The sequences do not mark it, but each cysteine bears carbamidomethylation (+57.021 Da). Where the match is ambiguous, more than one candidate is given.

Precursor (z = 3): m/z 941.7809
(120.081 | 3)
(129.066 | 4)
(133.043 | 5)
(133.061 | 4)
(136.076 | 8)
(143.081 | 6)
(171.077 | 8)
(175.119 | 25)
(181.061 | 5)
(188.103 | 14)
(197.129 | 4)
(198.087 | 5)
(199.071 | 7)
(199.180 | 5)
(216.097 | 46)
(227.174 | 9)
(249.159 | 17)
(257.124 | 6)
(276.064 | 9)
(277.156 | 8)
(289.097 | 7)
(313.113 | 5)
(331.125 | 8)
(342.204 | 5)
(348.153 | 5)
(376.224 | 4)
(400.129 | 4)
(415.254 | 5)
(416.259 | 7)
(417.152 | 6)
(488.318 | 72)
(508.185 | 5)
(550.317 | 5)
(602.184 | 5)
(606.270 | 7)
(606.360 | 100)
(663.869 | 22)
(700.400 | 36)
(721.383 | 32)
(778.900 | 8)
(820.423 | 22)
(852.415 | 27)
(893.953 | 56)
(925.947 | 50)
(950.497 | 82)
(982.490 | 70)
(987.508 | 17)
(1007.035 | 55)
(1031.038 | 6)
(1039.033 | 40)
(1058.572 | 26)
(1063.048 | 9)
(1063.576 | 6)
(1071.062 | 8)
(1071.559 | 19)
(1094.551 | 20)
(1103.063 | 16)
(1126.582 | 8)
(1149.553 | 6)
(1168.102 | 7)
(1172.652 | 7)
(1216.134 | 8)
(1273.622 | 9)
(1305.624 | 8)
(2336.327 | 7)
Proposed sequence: NTDCQQILFM(ox)DDDIRLEPDSILR, very strong, 99%
Modifications: oxidation on M10; Precursor error: -0.2 ppm; Intensity explained: 79%; Bonds covered: 14 of 22; From protein: Galactofuranosyltransferase GlfT2 (glfT2, O53585); Protein positions: 246-268; Species: Mycobacterium tuberculosis; Precursor neutral mass: 2822.321 Da; Order not fixed by the main ion series: N1-T2, C4-Q5, I14-E17, P18-D19, S20-L22
Assigned peaks:
y10^2+	606.360
y16-CH4SO^2+	950.497
y4	488.318
y16^2+	982.490
y15-CH4SO^2+	893.953
y17-CH4SO^2+	1007.035
y15^2+	925.947
b2	216.097
y17^2+	1039.033
y6	700.400
y12^2+	721.383
y14^2+	852.415
y1	175.119
y14-CH4SO^2+	820.423
y11^2+	663.869
y18-NH3^2+	1094.551
y18-CH4SO^2+ 13C	1071.559
y18^2+	1103.063
a2	188.103
int IL	227.174
int DC	276.064
b3	331.125
y13^2+	778.900
y18-CH4SO^2+	1071.062
int CQ	289.097
b2-NH3	199.071
int QQ	257.124
int CQQ	417.152
b5-NH3	602.184
b2-H2O	198.087
b3-H2O	313.113
int IL-CO	199.180
imm. C(cam)	133.043
imm. F	120.081

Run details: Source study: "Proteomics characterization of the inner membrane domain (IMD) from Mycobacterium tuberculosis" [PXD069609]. The analysed material came from Mycobacterium tuberculosis TBR27. Recorded for this sample: material: inner membrane domain fraction; medium: Middlebrook 7H9 with OADC. Peptides were generated by digestion with trypsin. Data acquired on Q Exactive.